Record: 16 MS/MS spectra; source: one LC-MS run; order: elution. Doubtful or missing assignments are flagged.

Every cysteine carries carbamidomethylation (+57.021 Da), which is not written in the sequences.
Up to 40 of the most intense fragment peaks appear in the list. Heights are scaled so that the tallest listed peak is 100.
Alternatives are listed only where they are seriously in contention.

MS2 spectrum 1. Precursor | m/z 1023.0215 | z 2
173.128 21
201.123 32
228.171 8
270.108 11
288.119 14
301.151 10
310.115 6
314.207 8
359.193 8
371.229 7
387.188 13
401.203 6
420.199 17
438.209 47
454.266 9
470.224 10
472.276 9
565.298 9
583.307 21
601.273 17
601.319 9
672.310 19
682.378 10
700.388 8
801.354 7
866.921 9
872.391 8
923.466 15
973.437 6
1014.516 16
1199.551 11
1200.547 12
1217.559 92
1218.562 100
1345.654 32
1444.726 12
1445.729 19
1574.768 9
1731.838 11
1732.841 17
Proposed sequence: SLIGTEVKPFTAEAYHN(-17.03)GK (prob. 75%)
Interpreted peaks: [(173.128, "a2"), (201.123, "b2"), (228.171, "internal VK"), (270.108, "internal GTE-H2O"), (288.119, "internal GTE"), (301.151, "y3"), (314.207, "b3"), (371.229, "b4"), (387.188, "internal GTEV"), (401.203, "internal IGTE"), (420.199, "y4-H2O"), (438.209, "y4"), (454.266, "b5-H2O"), (472.276, "b5"), (583.307, "b6-H2O"), (601.273, "y5"), (601.319, "b6"), (672.310, "y6"), (682.378, "b7-H2O"), (700.388, "b7"), (801.354, "y7"), (872.391, "y8"), (973.437, "y9"), (1014.516, "prec-NH3++"), (1199.551, "y11-H2O"), (1200.547, "y11-H2O M+1"), (1217.559, "y11"), (1218.562, "y11 M+1"), (1345.654, "y12"), (1444.726, "y13"), (1445.729, "y13 M+1"), (1731.838, "y16"), (1732.841, "y16 M+1")]

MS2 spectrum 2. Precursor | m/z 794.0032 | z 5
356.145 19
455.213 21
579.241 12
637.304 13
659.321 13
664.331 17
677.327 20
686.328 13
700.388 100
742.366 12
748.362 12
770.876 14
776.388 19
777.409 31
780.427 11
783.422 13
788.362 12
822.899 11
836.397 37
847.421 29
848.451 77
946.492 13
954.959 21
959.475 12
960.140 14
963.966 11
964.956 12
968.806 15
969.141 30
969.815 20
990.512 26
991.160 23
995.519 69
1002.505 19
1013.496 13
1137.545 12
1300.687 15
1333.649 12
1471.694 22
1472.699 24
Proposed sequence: KGYEVSLAFPPLNYGGHPYHHLGMPGTIVMPEEVVK with an M+2 precursor (prob. 45%); or KGYEVSLAFPPLN(+0.98)YGGHPYHHLGMPGTIVMPEEVVK with an M+1 precursor (prob. 15%)
The 1 Da shift has two readings: isotope or deamidation.
Interpreted peaks (first sequence): [(356.145, "internal PEE"), (455.213, "internal PEEV"), (664.331, "b6"), (700.388, "y6"), (777.409, "b7"), (847.421, "b16++"), (848.451, "b8"), (990.512, "y27+++"), (995.519, "b9"), (1333.649, "b24++")]

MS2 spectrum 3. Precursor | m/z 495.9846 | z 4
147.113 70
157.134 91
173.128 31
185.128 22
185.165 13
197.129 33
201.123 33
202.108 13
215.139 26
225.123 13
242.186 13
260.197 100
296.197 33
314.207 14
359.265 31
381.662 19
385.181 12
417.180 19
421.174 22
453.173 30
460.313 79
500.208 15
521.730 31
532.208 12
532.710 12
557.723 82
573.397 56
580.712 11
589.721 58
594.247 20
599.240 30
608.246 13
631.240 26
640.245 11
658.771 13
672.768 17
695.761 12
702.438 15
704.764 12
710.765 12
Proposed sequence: AISAYM(+15.99)VDTGDTELTVLK + a calcium ion in place of two protons (+37.947 Da) (site open) (prob. 40%)
Interpreted peaks: [(147.113, "y1"), (157.134, "a2"), (185.128, "b2"), (242.186, "y2-H2O"), (260.197, "y2"), (296.197, "internal LTV-H2O"), (314.207, "internal LTV"), (359.265, "y3"), (460.313, "y4"), (573.397, "y5"), (702.438, "y6")]

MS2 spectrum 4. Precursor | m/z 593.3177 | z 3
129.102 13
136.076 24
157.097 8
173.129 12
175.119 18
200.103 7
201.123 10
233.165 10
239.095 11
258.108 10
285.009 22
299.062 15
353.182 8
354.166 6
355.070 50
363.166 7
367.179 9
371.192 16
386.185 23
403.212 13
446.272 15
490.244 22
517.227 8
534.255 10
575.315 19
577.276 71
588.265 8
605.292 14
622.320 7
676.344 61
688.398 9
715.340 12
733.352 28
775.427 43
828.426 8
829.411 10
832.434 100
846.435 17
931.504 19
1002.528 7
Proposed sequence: QELYAQLVGVVSSPMR with an M+1 precursor (prob. 99%)
Bond coverage: 13 of 15
Residues whose order the peaks leave open: Q1-E2, P14-M15
Interpreted peaks: [(129.102, "internal VG-CO"), (136.076, "Y immonium"), (157.097, "internal VG"), (175.119, "y1"), (200.103, "internal AQ"), (258.108, "b2"), (353.182, "b3-H2O"), (354.166, "b3-NH3"), (363.166, "internal YAQ"), (371.192, "b3"), (386.185, "y3-NH3"), (403.212, "y3"), (490.244, "y4"), (517.227, "b4-NH3"), (534.255, "b4"), (577.276, "y5"), (588.265, "b5-NH3"), (605.292, "b5"), (676.344, "y6"), (715.340, "b6-H2O"), (733.352, "b6"), (828.426, "b7-H2O"), (829.411, "b7-NH3"), (832.434, "y8"), (846.435, "b7"), (931.504, "y9"), (1002.528, "b9")]

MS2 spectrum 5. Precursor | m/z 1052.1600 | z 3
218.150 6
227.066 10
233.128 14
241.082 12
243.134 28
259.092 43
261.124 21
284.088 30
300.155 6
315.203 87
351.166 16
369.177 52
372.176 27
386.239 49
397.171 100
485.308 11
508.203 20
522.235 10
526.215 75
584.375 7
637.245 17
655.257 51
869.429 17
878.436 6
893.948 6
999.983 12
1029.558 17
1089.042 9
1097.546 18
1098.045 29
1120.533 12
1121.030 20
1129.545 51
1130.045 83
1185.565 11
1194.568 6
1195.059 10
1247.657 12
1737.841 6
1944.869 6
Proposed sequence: EN(-17.03)GLEELEPYFNGPTSM(+15.99)AFSDKDVVAPAK (prob. 35%)
Interpreted peaks: [(218.150, "y2"), (227.066, "b2"), (233.128, "internal PY-CO"), (241.082, "internal EE-H2O"), (243.134, "internal LE"), (259.092, "internal EE"), (261.124, "internal PY"), (284.088, "b3"), (300.155, "internal GLE"), (315.203, "y3"), (369.177, "a4"), (372.176, "internal LEE"), (386.239, "y4"), (397.171, "b4"), (485.308, "y5"), (508.203, "b5-H2O"), (522.235, "internal PYFN"), (526.215, "b5"), (584.375, "y6"), (637.245, "b6-H2O"), (655.257, "b6"), (1029.558, "y10"), (1097.546, "y21-CH4SO++"), (1098.045, "y21-CH4SO++ M+1"), (1120.533, "y21-H2O++"), (1121.030, "y21-NH3++"), (1129.545, "y21++"), (1130.045, "y21++ M+1"), (1247.657, "y12")]

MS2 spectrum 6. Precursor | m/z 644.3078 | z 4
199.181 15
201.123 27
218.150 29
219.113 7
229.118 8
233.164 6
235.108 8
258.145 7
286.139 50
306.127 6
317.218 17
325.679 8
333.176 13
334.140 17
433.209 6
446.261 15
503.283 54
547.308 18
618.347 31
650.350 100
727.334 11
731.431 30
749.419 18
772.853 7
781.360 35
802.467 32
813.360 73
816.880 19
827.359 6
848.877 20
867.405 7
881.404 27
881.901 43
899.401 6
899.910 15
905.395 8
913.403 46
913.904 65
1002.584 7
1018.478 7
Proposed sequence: ATKLQEALLSMVDGDAEVFGEVAK and an iron(III) ion in place of three protons (+52.911 Da), position not fixed by the fragments (prob. 40%)
Interpreted peaks: [(201.123, "y2-NH3"), (218.150, "y2"), (229.118, "internal EV"), (286.139, "internal GEV"), (317.218, "y3"), (325.679, "y6++"), (334.140, "internal FGE"), (433.209, "internal EVFG"), (446.261, "y4"), (503.283, "y5"), (650.350, "y6"), (727.334, "b13++"), (749.419, "y7"), (813.360, "b15++"), (848.877, "b16++"), (913.403, "b17++"), (913.904, "b17++ M+1")]

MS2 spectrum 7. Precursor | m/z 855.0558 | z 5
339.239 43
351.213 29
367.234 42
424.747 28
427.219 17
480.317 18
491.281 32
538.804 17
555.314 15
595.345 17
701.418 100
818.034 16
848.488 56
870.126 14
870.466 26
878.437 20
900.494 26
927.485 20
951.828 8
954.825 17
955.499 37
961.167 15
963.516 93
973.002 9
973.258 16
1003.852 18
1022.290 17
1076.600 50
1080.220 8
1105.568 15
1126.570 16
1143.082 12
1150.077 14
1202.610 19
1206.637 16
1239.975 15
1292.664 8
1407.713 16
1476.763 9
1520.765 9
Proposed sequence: SVPVGILDITLYRDDLSM(+15.99)LSEHPIINGTQIDFPITDKK with an M+1 precursor (prob. 55%)
Interpreted peaks: [(351.213, "y6++"), (367.234, "internal PVGI"), (424.747, "y7++"), (427.219, "internal PITD"), (480.317, "internal PVGIL"), (491.281, "y4"), (538.804, "y9++"), (555.314, "internal PITDK"), (595.345, "internal PVGILD"), (701.418, "y6"), (848.488, "y7"), (900.494, "y16++"), (963.516, "y8"), (1076.600, "y9"), (1239.975, "y32+++"), (1476.763, "y13")]

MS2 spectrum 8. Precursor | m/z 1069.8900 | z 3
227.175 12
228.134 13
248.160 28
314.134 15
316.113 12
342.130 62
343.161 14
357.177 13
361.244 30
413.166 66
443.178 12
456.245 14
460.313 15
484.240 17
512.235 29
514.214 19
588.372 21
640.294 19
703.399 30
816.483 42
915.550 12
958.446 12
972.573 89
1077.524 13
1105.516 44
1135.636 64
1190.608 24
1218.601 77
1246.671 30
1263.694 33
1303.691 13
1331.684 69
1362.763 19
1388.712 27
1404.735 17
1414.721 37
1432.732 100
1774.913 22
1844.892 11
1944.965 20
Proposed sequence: ILQ(+0.98)DTDRDFILTPDEAVQYGVIDQVITK with an M+1 precursor (prob. 90%)
Bond coverage: 17 of 27
Residues whose order the peaks leave open: Q3-D8, P13-A16, T27-K28
Interpreted peaks: [(227.175, "b2"), (228.134, "internal VQ"), (248.160, "y2"), (314.134, "internal TPD"), (316.113, "internal DEA"), (342.130, "internal PDE"), (343.161, "internal DQV"), (357.177, "internal IDQ"), (361.244, "y3"), (413.166, "internal PDEA"), (443.178, "internal TPDE"), (456.245, "internal VIDQ"), (460.313, "y4"), (512.235, "internal PDEAV"), (588.372, "y5"), (640.294, "internal PDEAVQ"), (703.399, "y6"), (816.483, "y7"), (915.550, "y8"), (958.446, "b8"), (972.573, "y9"), (1077.524, "a9"), (1105.516, "b9"), (1135.636, "y10"), (1190.608, "a10"), (1218.601, "b10"), (1246.671, "y11-NH3"), (1263.694, "y11"), (1303.691, "a11"), (1331.684, "b11"), (1362.763, "y12"), (1404.735, "a12"), (1414.721, "b12-H2O"), (1432.732, "b12"), (1774.913, "y16"), (1844.892, "b16")]

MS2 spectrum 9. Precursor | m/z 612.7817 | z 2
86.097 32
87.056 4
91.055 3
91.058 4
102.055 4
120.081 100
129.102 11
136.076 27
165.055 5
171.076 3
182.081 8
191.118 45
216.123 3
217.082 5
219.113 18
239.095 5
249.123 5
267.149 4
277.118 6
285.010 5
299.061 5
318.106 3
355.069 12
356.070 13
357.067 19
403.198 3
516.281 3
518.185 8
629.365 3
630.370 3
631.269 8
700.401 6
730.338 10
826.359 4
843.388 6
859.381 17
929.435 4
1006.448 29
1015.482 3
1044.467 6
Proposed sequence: AFFEVLAENY, carrying a sodium ion in place of a proton (+21.982 Da) at an undetermined site (prob. 90%)
Interpreted peaks: [(86.097, "L/I immonium"), (87.056, "N immonium"), (102.055, "E immonium"), (120.081, "F immonium"), (136.076, "Y immonium"), (182.081, "y1"), (191.118, "a2"), (219.113, "b2"), (249.123, "internal FE-CO"), (277.118, "internal FE"), (518.185, "y4"), (631.269, "y5"), (730.338, "y6"), (859.381, "y7"), (929.435, "b8"), (1006.448, "y8")]

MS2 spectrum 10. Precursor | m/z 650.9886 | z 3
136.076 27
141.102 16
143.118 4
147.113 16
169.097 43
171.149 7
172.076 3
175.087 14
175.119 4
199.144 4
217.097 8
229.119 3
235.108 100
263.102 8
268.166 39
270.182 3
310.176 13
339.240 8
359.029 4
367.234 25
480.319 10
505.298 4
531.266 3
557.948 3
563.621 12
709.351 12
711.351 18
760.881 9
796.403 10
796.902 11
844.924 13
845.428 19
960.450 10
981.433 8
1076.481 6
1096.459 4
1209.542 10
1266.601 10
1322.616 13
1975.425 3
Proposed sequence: DFPAVVIIDSYGNDLYK, carrying a sodium ion in place of a proton (+21.982 Da) at an undetermined site (prob. 90%)
Interpreted peaks: [(136.076, "Y immonium"), (141.102, "internal PA-CO"), (147.113, "y1"), (169.097, "internal PA"), (171.149, "internal VV-CO"), (199.144, "internal VV"), (229.119, "internal DL"), (235.108, "a2"), (263.102, "b2"), (268.166, "internal PAV"), (270.182, "internal AVV"), (310.176, "y2"), (367.234, "internal PAVV"), (480.319, "internal PAVVI"), (563.621, "y15+++"), (709.351, "y6"), (711.351, "y12++"), (760.881, "y13++"), (796.403, "y14++"), (796.902, "y14++ M+1"), (844.924, "y15++"), (845.428, "y15++ M+1"), (1096.459, "y9"), (1209.542, "y10"), (1322.616, "y11")]

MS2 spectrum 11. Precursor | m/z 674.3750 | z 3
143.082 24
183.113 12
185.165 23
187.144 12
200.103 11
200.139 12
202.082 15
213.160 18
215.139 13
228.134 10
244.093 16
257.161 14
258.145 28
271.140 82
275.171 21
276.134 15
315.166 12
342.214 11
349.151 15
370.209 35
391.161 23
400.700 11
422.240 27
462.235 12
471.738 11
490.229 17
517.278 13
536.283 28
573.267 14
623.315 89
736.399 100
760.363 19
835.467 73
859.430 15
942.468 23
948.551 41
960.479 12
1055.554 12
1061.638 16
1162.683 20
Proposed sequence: AAQVFDQVTLLVLSNFQK (prob. 75%)
Interpreted peaks: [(143.082, "b2"), (185.165, "internal LV-CO"), (187.144, "internal TL-CO"), (200.103, "internal AQ"), (200.139, "internal QV-CO"), (202.082, "internal SN"), (213.160, "internal LV"), (215.139, "internal TL"), (228.134, "internal QV"), (244.093, "internal DQ"), (257.161, "y2-H2O"), (258.145, "y2-NH3"), (271.140, "b3"), (275.171, "y2"), (276.134, "internal FQ"), (315.166, "internal LSN"), (342.214, "a4"), (349.151, "internal SNF"), (370.209, "b4"), (391.161, "internal FDQ"), (422.240, "y3"), (462.235, "internal LSNF"), (490.229, "internal QVFD"), (517.278, "b5"), (536.283, "y4"), (623.315, "y5"), (736.399, "y6"), (760.363, "b7"), (835.467, "y7"), (859.430, "b8"), (942.468, "b9-H2O"), (948.551, "y8"), (960.479, "b9"), (1055.554, "b10-H2O"), (1061.638, "y9"), (1162.683, "y10")]

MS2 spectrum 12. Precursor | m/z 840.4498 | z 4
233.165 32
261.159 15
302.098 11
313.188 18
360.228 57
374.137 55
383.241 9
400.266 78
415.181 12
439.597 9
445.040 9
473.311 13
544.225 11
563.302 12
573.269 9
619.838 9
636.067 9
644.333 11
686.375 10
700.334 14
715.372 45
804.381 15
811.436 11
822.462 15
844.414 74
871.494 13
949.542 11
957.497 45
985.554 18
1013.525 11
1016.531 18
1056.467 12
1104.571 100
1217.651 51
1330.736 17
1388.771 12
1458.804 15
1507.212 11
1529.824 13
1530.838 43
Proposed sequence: IVFIN(+0.98)GEIEPEM(+15.99)AGVVIAQLLFLEAEDPKR with an M+1 precursor (prob. 90%)
Bond coverage: 15 of 29
Residues whose order the peaks leave open: I1-F3, N5-E9, P10-A13, G14-V15, V16-I17, E26-D27, P28-R30
Interpreted peaks: [(233.165, "internal FI-CO"), (261.159, "internal FI"), (302.098, "internal N(+0.98)GE"), (313.188, "internal IAQ"), (360.228, "b3"), (374.137, "internal PEM(+15.99)"), (383.241, "y3-NH3"), (400.266, "y3"), (415.181, "internal IN(+0.98)GE"), (473.311, "b4"), (644.333, "y5"), (715.372, "y6"), (844.414, "y7"), (871.494, "y15++"), (949.542, "y17++"), (957.497, "y8"), (1016.531, "b9"), (1104.571, "y9"), (1217.651, "y10"), (1330.736, "y11"), (1458.804, "y12"), (1529.824, "y13"), (1530.838, "y13 M+1")]

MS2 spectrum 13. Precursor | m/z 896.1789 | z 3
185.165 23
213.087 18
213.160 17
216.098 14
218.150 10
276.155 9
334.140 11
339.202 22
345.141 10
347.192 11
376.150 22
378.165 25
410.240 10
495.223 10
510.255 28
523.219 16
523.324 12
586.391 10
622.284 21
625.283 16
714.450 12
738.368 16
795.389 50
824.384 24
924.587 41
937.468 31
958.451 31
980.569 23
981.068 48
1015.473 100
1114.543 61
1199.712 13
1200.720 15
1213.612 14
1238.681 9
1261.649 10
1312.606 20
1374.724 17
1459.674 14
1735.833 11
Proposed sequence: VLSQEGIPTNVTLIFQPLQALLAAK + a sodium ion in place of a proton (+21.982 Da) (site open) (prob. 40%)
Interpreted peaks: [(185.165, "a2"), (213.160, "b2"), (218.150, "y2"), (410.240, "b4-H2O"), (586.391, "y6"), (714.450, "y7"), (924.587, "y9"), (1199.712, "y11"), (1200.720, "y11 M+1"), (1261.649, "b12"), (1374.724, "b13")]

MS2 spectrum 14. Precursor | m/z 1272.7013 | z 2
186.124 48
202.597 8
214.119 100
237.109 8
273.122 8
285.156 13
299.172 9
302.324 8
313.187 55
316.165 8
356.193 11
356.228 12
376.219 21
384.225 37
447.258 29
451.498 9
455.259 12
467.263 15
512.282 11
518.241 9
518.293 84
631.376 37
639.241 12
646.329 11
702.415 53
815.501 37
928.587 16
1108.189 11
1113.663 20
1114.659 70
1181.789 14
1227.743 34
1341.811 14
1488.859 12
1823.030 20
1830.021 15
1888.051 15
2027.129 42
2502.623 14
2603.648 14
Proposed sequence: NVVAAGFGGQGVM(+15.99)LLGQ(+0.98)ILALAATQK (prob. 85%); or NVVAAGFGGQGVM(+15.99)LLGQILALAATQK with an M+1 precursor (prob. 5%)
The 1 Da shift has two readings: isotope or deamidation.
Bond coverage: 14 of 25
Residues whose order the peaks leave open: N1-V2, F7-L14, G16-Q17, T24-K26
Interpreted peaks (first sequence): [(186.124, "a2"), (214.119, "b2"), (285.156, "internal QGV"), (299.172, "internal VAAG"), (313.187, "b3"), (356.228, "a4"), (376.219, "y3"), (384.225, "b4"), (447.258, "y4"), (455.259, "b5"), (512.282, "b6"), (518.293, "y5"), (631.376, "y6"), (702.415, "y7"), (815.501, "y8"), (928.587, "y9"), (1114.659, "y11"), (1227.743, "y12"), (2027.129, "b21")]

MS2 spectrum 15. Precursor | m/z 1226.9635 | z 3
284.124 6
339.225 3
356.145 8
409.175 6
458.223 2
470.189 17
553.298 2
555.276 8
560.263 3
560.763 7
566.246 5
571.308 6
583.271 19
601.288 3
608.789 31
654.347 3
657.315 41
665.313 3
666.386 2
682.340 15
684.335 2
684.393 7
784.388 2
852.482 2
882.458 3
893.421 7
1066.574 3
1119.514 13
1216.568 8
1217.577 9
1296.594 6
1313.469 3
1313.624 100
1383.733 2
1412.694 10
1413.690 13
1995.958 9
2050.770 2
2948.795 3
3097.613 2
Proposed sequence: DVSVGLIVDSVAEVVSIPEEN(+0.98)IVPPPEANTGFNNR with an M+1 precursor (prob. 50%); or DVSVGLIVDSVAEVVSIPEENIVPPPEANTGFNNR with an M+2 precursor (prob. 35%)
The 1 Da shift has two readings: isotope or deamidation.
Interpreted peaks (first sequence): [(284.124, "b3-H2O"), (356.145, "internal PEE"), (458.223, "b5"), (553.298, "b6-H2O"), (560.263, "y10++"), (560.763, "y10++ M+1"), (571.308, "b6"), (608.789, "y11++"), (657.315, "y12++"), (666.386, "b7-H2O"), (684.393, "b7"), (893.421, "y8"), (1066.574, "b11-H2O"), (1119.514, "y10"), (1216.568, "y11"), (1217.577, "y11 M+1"), (1296.594, "y12-NH3"), (1313.624, "y12"), (1383.733, "b14"), (1412.694, "y13"), (1413.690, "y13 M+1"), (1995.958, "y18")]

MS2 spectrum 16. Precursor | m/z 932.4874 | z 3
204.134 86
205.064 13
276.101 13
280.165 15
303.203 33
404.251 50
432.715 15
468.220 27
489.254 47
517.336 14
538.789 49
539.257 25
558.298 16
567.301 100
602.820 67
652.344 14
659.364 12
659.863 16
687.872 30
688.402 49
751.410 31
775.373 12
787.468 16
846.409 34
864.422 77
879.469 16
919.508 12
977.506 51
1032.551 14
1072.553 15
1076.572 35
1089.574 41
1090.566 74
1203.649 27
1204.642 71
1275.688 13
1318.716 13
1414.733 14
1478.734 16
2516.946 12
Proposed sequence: EPVPGGGGAAALVGAIGM(+15.99)ALGN(+0.98)MVGNLTVGK (prob. 15%); or PEVPGGGGAAALVGAIGM(+15.99)ALGN(+0.98)MVGNLTVGK (prob. 10%)
The order of two neighbouring residues is in doubt.
Interpreted peaks (first sequence): [(204.134, "y2"), (205.064, "internal GM(+15.99)"), (276.101, "internal GM(+15.99)A"), (303.203, "y3"), (404.251, "y4"), (517.336, "y5"), (688.402, "y7"), (775.373, "b10-H2O"), (787.468, "y8"), (846.409, "b11-H2O"), (864.422, "b11"), (977.506, "b12"), (1072.553, "y11-H2O"), (1076.572, "b13"), (1090.566, "y11"), (1203.649, "y12"), (1204.642, "b15"), (1414.733, "y15-CH4SO"), (1478.734, "y15")]

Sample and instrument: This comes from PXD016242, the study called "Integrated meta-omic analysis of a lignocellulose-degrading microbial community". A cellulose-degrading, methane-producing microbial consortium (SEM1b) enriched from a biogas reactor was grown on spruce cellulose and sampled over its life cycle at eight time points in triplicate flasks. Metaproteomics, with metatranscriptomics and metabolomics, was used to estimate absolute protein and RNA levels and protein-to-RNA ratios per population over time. Sample details: organism: SEM1b microbial consortium (Ruminiclostridium thermocellum, Coprothermobacter proteolyticus, Methanothermobacter thermautotrophicus and others); material: cells from culture; medium: spruce cellulose medium; time: 13 h. Enzymatic digestion was performed using trypsin. Fragmentation by HCD; spectra measured on Q Exactive.